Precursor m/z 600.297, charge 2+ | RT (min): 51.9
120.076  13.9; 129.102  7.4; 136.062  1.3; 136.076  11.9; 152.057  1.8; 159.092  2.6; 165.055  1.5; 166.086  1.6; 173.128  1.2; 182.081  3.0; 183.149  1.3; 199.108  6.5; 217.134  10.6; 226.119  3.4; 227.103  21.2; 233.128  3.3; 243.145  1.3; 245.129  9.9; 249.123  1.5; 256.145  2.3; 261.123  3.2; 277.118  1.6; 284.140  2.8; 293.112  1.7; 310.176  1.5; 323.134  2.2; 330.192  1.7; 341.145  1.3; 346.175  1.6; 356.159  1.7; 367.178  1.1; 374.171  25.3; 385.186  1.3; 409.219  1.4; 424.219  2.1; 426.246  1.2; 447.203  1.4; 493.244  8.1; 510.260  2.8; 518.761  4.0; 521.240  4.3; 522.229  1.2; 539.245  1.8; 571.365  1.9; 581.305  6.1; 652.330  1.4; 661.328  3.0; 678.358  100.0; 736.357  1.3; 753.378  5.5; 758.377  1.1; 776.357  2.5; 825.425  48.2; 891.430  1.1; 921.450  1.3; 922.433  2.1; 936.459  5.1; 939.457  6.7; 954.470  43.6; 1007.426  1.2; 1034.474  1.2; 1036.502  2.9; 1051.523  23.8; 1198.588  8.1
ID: YPWTIDNKY (probable)
Share of listed intensity explained: 15% | Backbone bonds with an ion: 8 of 8 | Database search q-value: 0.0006 | Protein match: Alpha- and gamma-adaptin-binding protein p34 (AAGAB, Q6PD74) | Residues: 45-53 | Stretches of unproven order: none
Peak labels:
- y1, 182.081
- y2, 310.176
- y3, 424.219
- y4, 539.245
- y5, 652.330
- y6, 753.378
- y7, 939.457
- y8, 1036.502
- y8 2+, 518.761
- b2, 261.123
- b3, 447.203
- b5, 661.328
- b6, 776.357
- y4-H2O, 521.240
- y6-NH3, 736.357
- y7-H2O, 921.450
- y7-NH3, 922.433
- a2, 233.128
- Imm-Y, 136.076
- Imm-W, 159.092
Likely interfering peptide: FPEFPATRAY (2+, m/z 599.80): b2 245.129, b3 374.171, y3 409.219, y5 581.305, y6 678.358, y7 825.425, y8 954.470, y9 1051.523

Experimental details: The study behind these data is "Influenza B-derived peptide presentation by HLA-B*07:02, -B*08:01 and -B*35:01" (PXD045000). This one is from Homo sapiens. Conditions of this sample: strain: C1R.B*35:01; material: B-lymphoblastoid cells; genotype: transfected with HLA-B*35:01; treatment: uninfected; extract: HLA class I peptides immunopurified with W6/32 antibody; fraction: pool 3. Was there a digestion step? No, the peptides were measured without protease treatment. Measured on Q Exactive.